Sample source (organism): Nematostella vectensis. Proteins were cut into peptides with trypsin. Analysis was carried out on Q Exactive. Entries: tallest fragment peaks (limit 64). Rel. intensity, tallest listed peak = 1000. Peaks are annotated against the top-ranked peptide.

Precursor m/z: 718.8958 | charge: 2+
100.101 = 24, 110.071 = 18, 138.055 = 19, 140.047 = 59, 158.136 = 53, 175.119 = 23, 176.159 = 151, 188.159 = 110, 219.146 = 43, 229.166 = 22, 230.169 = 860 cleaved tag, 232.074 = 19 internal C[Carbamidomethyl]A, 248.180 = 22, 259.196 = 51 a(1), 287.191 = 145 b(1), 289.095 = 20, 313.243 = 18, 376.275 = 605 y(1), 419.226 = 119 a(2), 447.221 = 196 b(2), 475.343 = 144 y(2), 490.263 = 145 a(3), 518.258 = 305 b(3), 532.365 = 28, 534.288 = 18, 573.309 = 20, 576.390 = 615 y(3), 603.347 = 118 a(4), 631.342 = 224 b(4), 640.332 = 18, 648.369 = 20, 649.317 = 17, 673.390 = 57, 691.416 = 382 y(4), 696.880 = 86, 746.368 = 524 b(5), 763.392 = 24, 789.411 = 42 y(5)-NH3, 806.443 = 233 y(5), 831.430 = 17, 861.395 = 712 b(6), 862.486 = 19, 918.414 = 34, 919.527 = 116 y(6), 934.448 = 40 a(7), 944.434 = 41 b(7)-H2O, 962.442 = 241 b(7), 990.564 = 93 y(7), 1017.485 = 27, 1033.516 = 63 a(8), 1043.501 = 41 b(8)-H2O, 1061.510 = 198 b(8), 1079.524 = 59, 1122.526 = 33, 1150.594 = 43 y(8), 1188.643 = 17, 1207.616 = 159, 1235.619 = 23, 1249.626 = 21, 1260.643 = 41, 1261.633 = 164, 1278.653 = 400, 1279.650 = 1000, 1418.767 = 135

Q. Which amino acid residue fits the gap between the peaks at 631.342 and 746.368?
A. The separation is 115.026, consistent with aspartate (D) at residue mass 115.027.

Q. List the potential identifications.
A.
* [TMT6plex]-GC[Carbamidomethyl]AIDDTVK[TMT6plex] (confident)